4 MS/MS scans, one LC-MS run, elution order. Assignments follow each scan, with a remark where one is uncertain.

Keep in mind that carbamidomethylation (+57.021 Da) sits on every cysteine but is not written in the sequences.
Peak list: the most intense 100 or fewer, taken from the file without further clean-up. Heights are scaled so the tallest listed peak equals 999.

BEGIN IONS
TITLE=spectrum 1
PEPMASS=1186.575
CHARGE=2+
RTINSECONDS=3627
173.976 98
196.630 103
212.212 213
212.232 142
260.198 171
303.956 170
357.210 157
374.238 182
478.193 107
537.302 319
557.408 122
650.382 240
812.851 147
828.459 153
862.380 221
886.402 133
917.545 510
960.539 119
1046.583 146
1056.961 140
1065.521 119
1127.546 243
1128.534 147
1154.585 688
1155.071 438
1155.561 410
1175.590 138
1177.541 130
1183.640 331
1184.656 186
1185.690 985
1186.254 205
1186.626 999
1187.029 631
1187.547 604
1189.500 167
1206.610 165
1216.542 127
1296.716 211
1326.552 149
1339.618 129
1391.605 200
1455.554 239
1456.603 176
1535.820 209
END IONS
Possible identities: {"IEDM[+15.9949]AMMTHLHEPAVLYNLK": "35%", "IEDMAMM[+15.9949]THLHEPAVLYNLK": "30%", "IEDMAM[+15.9949]MTHLHEPAVLYNLK": "25%"}
The peaks do not settle the modification site.
Peak annotations (first sequence):
| m/z | ion |
|---|---|
| 260.198 | y2 |
| 357.210 | y3-NH3 |
| 374.238 | y3 |
| 537.302 | y4 |
| 650.382 | y5 |
| 917.545 | y8 |
| 1046.583 | y9 |
| 1056.961 | b18++ |
| 1065.521 | y18++ |
| 1183.640 | y10 |
| 1189.500 | b10 |
| 1296.716 | y11 |
| 1326.552 | b11 |
| 1391.605 | b12-CH4SO |

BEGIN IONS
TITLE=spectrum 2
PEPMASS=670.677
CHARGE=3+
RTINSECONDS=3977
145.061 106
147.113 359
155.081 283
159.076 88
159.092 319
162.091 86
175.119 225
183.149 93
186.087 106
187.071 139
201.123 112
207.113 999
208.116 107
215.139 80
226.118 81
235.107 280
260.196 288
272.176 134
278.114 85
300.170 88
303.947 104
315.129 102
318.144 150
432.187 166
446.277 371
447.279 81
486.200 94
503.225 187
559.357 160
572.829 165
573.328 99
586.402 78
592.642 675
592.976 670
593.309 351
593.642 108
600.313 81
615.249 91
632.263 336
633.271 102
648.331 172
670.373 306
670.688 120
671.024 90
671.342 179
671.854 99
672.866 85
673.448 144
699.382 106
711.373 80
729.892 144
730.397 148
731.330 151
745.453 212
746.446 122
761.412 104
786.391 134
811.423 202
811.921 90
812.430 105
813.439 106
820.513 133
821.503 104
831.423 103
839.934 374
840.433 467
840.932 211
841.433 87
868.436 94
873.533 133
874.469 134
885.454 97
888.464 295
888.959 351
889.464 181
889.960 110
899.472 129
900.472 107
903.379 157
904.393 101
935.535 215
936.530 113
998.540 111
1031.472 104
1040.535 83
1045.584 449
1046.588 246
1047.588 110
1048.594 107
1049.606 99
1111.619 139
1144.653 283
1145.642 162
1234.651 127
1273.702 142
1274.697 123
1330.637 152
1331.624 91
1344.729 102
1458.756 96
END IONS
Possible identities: {"YAPGYNAEVGDKWIWLK": "99%"}
Peak annotations:
| m/z | ion |
|---|---|
| 147.113 | y1 |
| 159.092 | imm W |
| 207.113 | a2 |
| 208.116 | a2 isotope |
| 226.118 | internal APG |
| 235.107 | b2 |
| 260.196 | y2 |
| 315.129 | internal NAE |
| 318.144 | internal PGY |
| 432.187 | internal PGYN |
| 446.277 | y3 |
| 447.279 | y3 isotope |
| 503.225 | internal PGYNA |
| 559.357 | y4 |
| 572.829 | y9++ |
| 573.328 | y9++ isotope |
| 592.642 | y15+++ |
| 592.976 | y15+++ isotope |
| 593.309 | y15+++ 2nd isotope |
| 593.642 | y15+++ 3rd isotope |
| 632.263 | internal PGYNAE |
| 633.271 | internal PGYNAE isotope |
| 672.866 | y11++ |
| 729.892 | y12++ |
| 730.397 | y12++ isotope |
| 811.423 | y13++ |
| 811.921 | y13++ isotope |
| 812.430 | y13++ 2nd isotope |
| 831.423 | y14-NH3++ |
| 839.934 | y14++ |
| 840.433 | y14++ isotope |
| 840.932 | y14++ 2nd isotope |
| 841.433 | y14++ 3rd isotope |
| 873.533 | y6 |
| 888.464 | y15++ |
| 888.959 | y15++ isotope |
| 889.464 | y15++ 2nd isotope |
| 889.960 | y15++ 3rd isotope |
| 1045.584 | y8 |
| 1046.588 | y8 isotope |
| 1047.588 | y8 2nd isotope |
| 1048.594 | y8 3rd isotope |
| 1144.653 | y9 |
| 1273.702 | y10 |
| 1274.697 | y10 isotope |
| 1344.729 | y11 |
| 1458.756 | y12 |

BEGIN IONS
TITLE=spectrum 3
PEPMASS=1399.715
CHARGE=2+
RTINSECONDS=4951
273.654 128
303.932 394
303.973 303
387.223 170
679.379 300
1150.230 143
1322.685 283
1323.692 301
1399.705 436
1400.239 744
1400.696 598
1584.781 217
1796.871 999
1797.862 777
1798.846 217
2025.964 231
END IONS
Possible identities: {"TSVVLSWTKPDFDGGSIITDYLVER": "60%", "none of these": "40%"}
Peak annotations:
| m/z | ion |
|---|---|
| 387.223 | b4 |
| 679.379 | y5 |
| 1322.685 | y12 |
| 1323.692 | y12 isotope |
| 1399.705 | precursor++ |
| 1584.781 | y14 |
| 1796.871 | y16 |
| 1797.862 | y16 isotope |

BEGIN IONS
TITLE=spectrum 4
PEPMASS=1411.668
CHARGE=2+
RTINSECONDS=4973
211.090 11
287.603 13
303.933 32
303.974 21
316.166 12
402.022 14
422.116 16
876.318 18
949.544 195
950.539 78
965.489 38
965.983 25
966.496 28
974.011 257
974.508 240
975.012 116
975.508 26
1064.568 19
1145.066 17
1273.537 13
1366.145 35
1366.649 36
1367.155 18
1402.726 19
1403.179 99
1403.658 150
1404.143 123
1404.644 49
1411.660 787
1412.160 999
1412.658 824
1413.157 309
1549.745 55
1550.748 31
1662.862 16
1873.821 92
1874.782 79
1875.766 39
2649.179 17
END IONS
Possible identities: {"CCTLPEDQRLPCVEDYLSAILNR": "90%"}
Peak annotations:
| m/z | ion |
|---|---|
| 422.116 | b3 |
| 876.318 | b7 |
| 949.544 | y8 |
| 950.539 | y8 isotope |
| 965.489 | y16-NH3++ |
| 965.983 | y16-NH3++ isotope |
| 974.011 | y16++ |
| 974.508 | y16++ isotope |
| 975.012 | y16++ 2nd isotope |
| 975.508 | y16++ 3rd isotope |
| 1064.568 | y9 |
| 1403.179 | precursor-NH3++ |
| 1411.660 | precursor++ |
| 1412.160 | precursor++ isotope |
| 1412.658 | precursor++ 2nd isotope |
| 1413.157 | precursor++ 3rd isotope |
| 1549.745 | y13 |
| 1550.748 | y13 isotope |
| 1662.862 | y14 |
| 1873.821 | b15 |

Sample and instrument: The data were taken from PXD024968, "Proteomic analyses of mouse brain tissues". This one is from Mus musculus. The study examines brain proteome changes in a creatine transporter (Slc6a8) knockout mouse model of creatine transporter deficiency and the effect of intranasal dodecyl creatine ester treatment. Label-free proteomics was done on cortex, hippocampus, cerebellum, brain stem and muscle from wild-type, vehicle-treated knockout and treated knockout mice (8 per group). This run set holds vehicle-treated knockout and wild-type mice. The proteins underwent trypsin digestion. Spectra were acquired by HCD fragmentation; the instrument was Q Exactive HF.